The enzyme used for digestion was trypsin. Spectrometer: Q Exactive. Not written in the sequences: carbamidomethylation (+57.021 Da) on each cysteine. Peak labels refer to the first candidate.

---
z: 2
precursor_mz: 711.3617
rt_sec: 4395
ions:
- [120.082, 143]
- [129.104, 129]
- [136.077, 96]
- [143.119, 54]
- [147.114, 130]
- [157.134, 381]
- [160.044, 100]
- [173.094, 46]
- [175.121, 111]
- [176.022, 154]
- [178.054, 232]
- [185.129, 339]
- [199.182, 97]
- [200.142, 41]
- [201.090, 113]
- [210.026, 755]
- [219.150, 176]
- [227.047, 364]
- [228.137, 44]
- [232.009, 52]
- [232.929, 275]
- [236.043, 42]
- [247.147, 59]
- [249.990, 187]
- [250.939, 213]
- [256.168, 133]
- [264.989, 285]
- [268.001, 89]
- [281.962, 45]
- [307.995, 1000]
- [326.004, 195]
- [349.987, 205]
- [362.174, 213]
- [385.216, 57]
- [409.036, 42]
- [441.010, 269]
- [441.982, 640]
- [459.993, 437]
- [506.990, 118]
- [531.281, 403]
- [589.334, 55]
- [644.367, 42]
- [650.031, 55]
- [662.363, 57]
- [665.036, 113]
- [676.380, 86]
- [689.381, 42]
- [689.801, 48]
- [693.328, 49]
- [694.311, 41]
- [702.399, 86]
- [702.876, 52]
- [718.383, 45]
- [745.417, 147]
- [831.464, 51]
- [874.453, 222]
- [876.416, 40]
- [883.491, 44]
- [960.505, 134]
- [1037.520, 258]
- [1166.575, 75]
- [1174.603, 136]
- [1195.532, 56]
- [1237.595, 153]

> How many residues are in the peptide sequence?
Length: 13 residues.

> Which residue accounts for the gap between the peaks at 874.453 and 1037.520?
The difference is 163.067, which corresponds to tyrosine (Y), residue mass 163.063.

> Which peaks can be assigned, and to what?
147.114  y1
531.281  y5
644.367  y6
745.417  y7
874.453  y8
1037.520  y9
1166.575  y10
1237.595  y11
185.129  b2
256.168  b3
385.216  b4
129.104  y1-H2O
200.142  y2-H2O
157.134  a2
136.077  Imm-Y

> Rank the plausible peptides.
AIAEYETLPDTAK
Confidence: 0.99
Probable co-eluting peptide: VFDVEIEGADKAK, 2+, precursor 710.87. Ions: b2 247.147, b3 362.174, y6 589.334, y7 718.383, y8 831.464, y9 960.505, y11 1174.603